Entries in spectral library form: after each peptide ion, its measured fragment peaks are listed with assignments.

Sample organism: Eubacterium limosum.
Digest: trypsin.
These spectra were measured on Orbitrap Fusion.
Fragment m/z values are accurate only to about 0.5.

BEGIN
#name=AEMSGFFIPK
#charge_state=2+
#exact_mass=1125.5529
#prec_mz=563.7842
    201.06	10.9 b2
    204.19	11.6
    244.17	25.5 y2
    357.36	15.3 y3
    388.26	12.3
    419.28	12.6 b4
    442.11	16.6
    463.85	26.7 y8 2+
    491.38	11.4
    504.49	13.4 y4
    528.46	46.1 y9 2+
    529.73	15.0
    530.93	14.1
    532.10	27.6
    536.87	33.0
    538.01	10.7
    542.08	60.1
    542.88	17.1
    544.34	13.8
    545.18	18.3
    545.97	14.1
    547.03	14.5
    548.52	19.7
    551.01	22.9
    554.65	100.0 precursor-H2O 2+
    555.43	49.5
    557.01	16.1
    664.53	12.3
    665.57	12.1
    666.74	12.7
    683.80	12.1
    708.52	31.2 y6
    737.44	17.9
    770.56	10.5
    795.35	17.9 y7
    796.33	14.5
    883.36	43.5 b8
    884.51	20.0 b8 M+1
    926.50	45.2 y8
    927.64	11.7 y8 M+1
END
Certainty: 99%

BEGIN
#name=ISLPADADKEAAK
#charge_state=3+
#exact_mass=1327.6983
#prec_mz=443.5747
    173.12	4.6 a2
    201.11	9.5 b2
    255.31	1.5
    296.18	9.9 b3-H2O
    297.20	1.9
    336.30	1.4
    366.89	4.4 y7 2+
    374.37	1.9
    377.09	6.5
    383.21	3.4
    391.32	2.2
    392.66	2.9
    408.56	3.3
    409.58	7.0
    417.36	19.9
    418.32	1.6
    421.64	1.5
    432.39	1.9
    434.47	2.3
    435.23	1.8
    437.65	7.8
    454.78	3.6
    499.60	4.4
    508.30	54.3 y10 2+
    508.96	36.2
    510.00	3.4
    524.07	1.9
    525.03	1.7
    545.28	2.7
    555.95	2.9
    564.99	100.0 y11 2+
    565.92	15.9
    581.59	2.5
    582.32	1.5
    599.51	3.3
    608.50	94.6 y12 2+
    609.47	13.3
    613.47	12.0
    614.28	3.2
    674.31	1.5
END
Certainty: 99%

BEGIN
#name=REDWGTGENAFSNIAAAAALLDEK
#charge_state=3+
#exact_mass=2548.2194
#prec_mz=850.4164
    391.29	29.2 y3
    504.39	19.6 y4
    617.49	19.8 y5
    688.50	27.2 y6
    689.52	10.2 y6 M+1
    759.55	26.2 y7
    760.53	9.3 y7 M+1
    780.68	23.9 b14-H2O 2+
    781.64	8.1
    789.44	47.4 b14 2+
    790.18	53.2
    815.76	8.7
    816.39	12.7
    825.13	25.2 b15 2+
    830.50	21.7 y8
    831.57	7.8 y8 M+1
    860.68	12.7 b16 2+
    887.22	16.8 b17-H2O 2+
    896.20	33.3 b17 2+
    897.15	7.8
    901.57	25.2 y9
    902.54	9.9 y9 M+1
    923.25	19.0
    931.72	42.7 b18 2+
    932.65	12.0
    958.26	12.4 b19-H2O 2+
    967.19	37.6 b19 2+
    968.14	11.5
    972.53	57.7 y10
    973.49	26.8 y10 M+1
    1014.72	16.0 b20-H2O 2+
    1023.74	46.6 b20 2+
    1024.61	18.7
    1071.28	29.2 b21-H2O 2+
    1072.26	16.5
    1080.25	100.0 b21 2+
    1081.08	51.2
    1137.72	15.1 b22 2+
    1202.26	15.1 b23 2+
    1203.14	8.1
END
Certainty: 99%

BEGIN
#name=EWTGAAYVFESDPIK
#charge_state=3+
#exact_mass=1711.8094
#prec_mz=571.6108
    357.29	9.3 y3
    418.34	82.3 y7 2+
    421.67	11.8
    430.72	12.0 b8-H2O 2+
    439.61	34.5 b8 2+
    440.23	20.4
    467.64	16.4 y8 2+
    472.22	34.9 y4
    473.33	11.5 y4 M+1
    504.79	10.5
    513.11	17.5
    545.30	9.1 b5
    549.48	22.0 y9 2+
    553.01	15.5
    554.01	11.3
    559.57	100.0
    560.30	15.0
    562.61	14.1
    563.53	10.6
    584.83	14.0 y10 2+
    598.21	10.9 b6-H2O
    616.25	9.7 b6
    621.42	60.5 b11 2+
    645.80	9.3
    648.79	10.9 y12 2+
    651.56	13.6
    688.45	53.7 y6
    689.38	63.1
    690.18	8.6
    699.38	23.9 y13 2+
    755.65	10.1
    761.31	16.2 b7-H2O
    779.28	33.1 b7
    780.30	16.2 b7 M+1
    783.97	22.7
    835.41	79.6 y7
    836.40	30.6 y7 M+1
    860.39	14.3 b8-H2O
    878.34	29.8 b8
    879.36	17.4 b8 M+1
END
Certainty: 99%

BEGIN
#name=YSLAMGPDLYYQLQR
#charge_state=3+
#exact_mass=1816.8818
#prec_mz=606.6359
    303.27	17.1 y2
    354.22	7.7 y5 2+
    416.29	15.5 y3
    417.24	10.4
    435.59	13.7
    475.09	9.0 b9 2+
    544.42	27.5 y4
    545.33	6.3 y4 M+1
    547.13	6.3
    548.18	11.5
    556.08	17.3
    557.01	7.7
    566.25	24.9 b5
    571.64	100.0
    579.74	26.7
    586.71	7.7
    594.71	10.1
    598.53	7.3 y9 2+
    618.21	8.4
    619.01	6.5
    627.01	75.9 y10 2+
    638.30	11.8
    692.53	30.3 y11 2+
    693.45	6.2
    702.23	8.4 b12 2+
    707.41	35.0 y5
    708.33	19.0 y5 M+1
    709.25	6.6
    727.78	6.5 y12 2+
    744.34	6.7
    758.22	19.3
    758.96	23.5
    775.41	9.7
    822.23	10.4
    835.61	10.1 b8
    836.73	8.4
    948.55	14.5 b9
    1111.39	22.8
    1112.37	17.7
    1113.37	6.9
END
Certainty: 99%